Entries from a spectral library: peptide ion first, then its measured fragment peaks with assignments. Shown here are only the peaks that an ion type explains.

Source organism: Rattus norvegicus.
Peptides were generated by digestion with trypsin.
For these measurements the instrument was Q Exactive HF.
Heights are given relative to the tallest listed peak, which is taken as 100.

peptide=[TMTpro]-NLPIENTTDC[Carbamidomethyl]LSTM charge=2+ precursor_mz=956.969
mz 742.479; I 100; annotation b4
mz 532.342; I 97; annotation b2
mz 871.521; I 94; annotation b5
mz 1086.612; I 69; annotation b7
mz 985.564; I 52; annotation b6
mz 1169.648; I 37; annotation b8-18
mz 1302.688; I 36; annotation b9
mz 419.258; I 28; annotation b1
mz 1068.601; I 28; annotation b7-18
mz 629.394; I 21; annotation b3
mz 251.106; I 16; annotation y2
mz 1285.662; I 15; annotation b9-17
mz 1187.661; I 15; annotation b8
mz 1462.718; I 14; annotation b10
mz 714.484; I 14; annotation a4
mz 305.215; I 13; annotation whole tag
mz 504.347; I 13; annotation a2
mz 150.058; I 10; annotation y1
mz 189.087; I 10; annotation internal ST
mz 276.065; I 10; annotation internal DC[Carbamidomethyl]
mz 340.187; I 9; annotation internal PIE
mz 246.127; I 9; annotation internal C[Carbamidomethyl]L-28
mz 216.098; I 7; annotation internal NT
mz 343.144; I 7; annotation internal C[Carbamidomethyl]LS-18
mz 274.122; I 7; annotation internal C[Carbamidomethyl]L
mz 1434.723; I 6; annotation a10
mz 377.113; I 6; annotation internal TDC[Carbamidomethyl]
mz 361.154; I 5; annotation internal C[Carbamidomethyl]LS
Estimated confidence: 0.99

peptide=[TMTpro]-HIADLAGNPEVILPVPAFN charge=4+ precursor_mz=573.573
mz 1096.606; I 100; annotation b8
mz 1322.701; I 45; annotation b10
mz 741.421; I 39; annotation b4
mz 120.081; I 35; annotation imm(F)
mz 982.563; I 33; annotation b7
mz 925.542; I 27; annotation b6
mz 854.505; I 24; annotation b5
mz 1305.675; I 23; annotation b10-17
mz 448.219; I 20; annotation y4
mz 169.097; I 18; annotation internal PA
mz 1421.770; I 17; annotation b11
mz 227.102; I 17; annotation internal PE
mz 1068.611; I 15; annotation a8
mz 280.129; I 12; annotation y2
mz 141.102; I 10; annotation internal PA-28
mz 326.171; I 9; annotation internal PEV
mz 316.165; I 9; annotation internal PAF
mz 826.509; I 8; annotation a5
mz 442.273; I 8; annotation b1
mz 169.133; I 8; annotation internal PV-28
mz 1193.659; I 8; annotation b9
mz 197.128; I 7; annotation internal PV
mz 1404.744; I 7; annotation b11-17
mz 1294.706; I 7; annotation a10
mz 626.395; I 6; annotation b3
mz 431.192; I 6; annotation y4-17
mz 555.357; I 6; annotation b2
mz 199.107; I 5; annotation internal PE-28
mz 263.102; I 4; annotation y2-17
mz 1534.850; I 4; annotation b12
mz 211.144; I 4; annotation internal LP
mz 365.218; I 4; annotation internal PVPA
mz 183.149; I 3; annotation internal LP-28
mz 644.340; I 3; annotation y6
mz 1079.583; I 3; annotation b8-17
mz 1393.774; I 3; annotation a11
mz 897.541; I 2; annotation a6
mz 294.182; I 2; annotation internal PVP
mz 305.214; I 2; annotation whole tag
mz 907.532; I 2; annotation b6-18
mz 439.254; I 2; annotation internal PEVI
mz 110.071; I 1; annotation imm(H)
mz 310.212; I 1; annotation internal LPV
mz 1517.825; I 1; annotation b12-17
Estimated confidence: 0.99